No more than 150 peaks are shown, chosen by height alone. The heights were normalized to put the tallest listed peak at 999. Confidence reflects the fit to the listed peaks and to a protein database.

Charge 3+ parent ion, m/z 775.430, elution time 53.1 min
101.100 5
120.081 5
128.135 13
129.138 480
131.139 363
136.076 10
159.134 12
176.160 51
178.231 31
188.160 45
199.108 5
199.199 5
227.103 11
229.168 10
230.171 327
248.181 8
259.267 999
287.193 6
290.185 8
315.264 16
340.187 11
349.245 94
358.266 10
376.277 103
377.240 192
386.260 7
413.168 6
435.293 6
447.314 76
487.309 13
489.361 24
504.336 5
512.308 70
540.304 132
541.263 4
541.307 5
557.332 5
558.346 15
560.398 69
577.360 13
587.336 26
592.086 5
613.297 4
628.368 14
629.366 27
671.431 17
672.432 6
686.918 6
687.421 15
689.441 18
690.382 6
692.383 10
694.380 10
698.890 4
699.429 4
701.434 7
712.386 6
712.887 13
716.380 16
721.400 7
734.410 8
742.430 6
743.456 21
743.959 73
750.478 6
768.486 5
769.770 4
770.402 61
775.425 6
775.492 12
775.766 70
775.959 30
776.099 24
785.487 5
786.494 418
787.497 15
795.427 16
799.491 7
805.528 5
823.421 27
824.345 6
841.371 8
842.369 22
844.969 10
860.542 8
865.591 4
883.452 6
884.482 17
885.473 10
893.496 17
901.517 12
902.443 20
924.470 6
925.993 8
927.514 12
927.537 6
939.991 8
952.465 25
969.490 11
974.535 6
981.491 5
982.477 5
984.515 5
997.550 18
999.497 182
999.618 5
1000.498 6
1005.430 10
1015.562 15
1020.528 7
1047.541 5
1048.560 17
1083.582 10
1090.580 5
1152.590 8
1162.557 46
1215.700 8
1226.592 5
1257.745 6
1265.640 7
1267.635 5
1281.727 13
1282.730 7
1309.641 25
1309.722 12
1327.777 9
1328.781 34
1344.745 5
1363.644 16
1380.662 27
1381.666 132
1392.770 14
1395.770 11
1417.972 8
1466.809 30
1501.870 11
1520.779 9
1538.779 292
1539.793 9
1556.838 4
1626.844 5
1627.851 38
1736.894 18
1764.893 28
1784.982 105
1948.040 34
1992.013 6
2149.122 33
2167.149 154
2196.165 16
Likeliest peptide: (tmt)-FYPGEEK(tmt)NDPELAK(tmt) (prob. 99%)
PTMs: a TMT 6/10/11-plex tag on the N-terminus, a TMT 6/10/11-plex tag on K7 and a TMT 6/10/11-plex tag on K14
Molecular formula: C98[13C]12H169N20[15N]3O31
Explained intensity: 48%
Bonds covered: 12 of 13
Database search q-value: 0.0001
From protein: Phosphoglycerate kinase (pgk, P40924)
Protein positions: 119-132
Organism: Bacillus subtilis
Neutral mass: 2323.268 Da
Order taken from the database: P3-G4
Peak assignments: 376.277 [y1] | 447.314 [y2] | 560.398 [y3] | 689.441 [y4] | 786.494 [y5] | 901.517 [y6] | 1015.562 [y7] | 686.918 [y8 2+] | 1501.870 [y9] | 1784.982 [y12] | 1948.040 [y13] | 974.535 [y13 2+] | 377.240 [b1] | 540.304 [b2] | 694.380 [b4] | 823.421 [b5] | 952.465 [b6] | 1309.722 [b7] | 712.386 [b8 2+] | 1764.893 [b11] | 358.266 [y1-H2O] | 671.431 [y4-H2O] | 768.486 [y5-H2O] | 997.550 [y7-H2O] | 742.430 [y9-H2O 2+] | 1520.779 [b9-H2O] | 349.245 [a1] | 512.308 [a2] | 795.427 [a5] | 924.470 [a6] | 1281.727 [a7] | 1736.894 [a11] | 340.187 [internal PEL] | 413.168 [internal PGEE] | 587.336 [internal K(tmt)ND] | 716.380 [internal EK(tmt)ND] | 120.081 [immonium F] | 136.076 [immonium Y] | 230.171 [cleaved tag] | 128.135 [reporter ion] | 129.138 [reporter ion] | 131.139 [reporter ion] | 541.307 [b2 isotope] | 672.432 [y4-H2O isotope] | 787.497 [y5 isotope] | 1282.730 [a7 isotope]

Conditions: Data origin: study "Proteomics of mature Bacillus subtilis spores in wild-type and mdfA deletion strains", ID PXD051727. Origin (species): Bacillus subtilis PY79. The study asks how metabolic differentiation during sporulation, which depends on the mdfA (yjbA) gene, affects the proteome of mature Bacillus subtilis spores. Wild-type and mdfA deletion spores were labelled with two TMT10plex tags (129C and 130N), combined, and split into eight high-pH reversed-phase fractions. Conditions of this sample: strain: PY79; material: mature spores; extract: high pH reversed-phase peptide fraction; fraction: 4. Digestion enzyme: trypsin. The measurements were made on Orbitrap Fusion.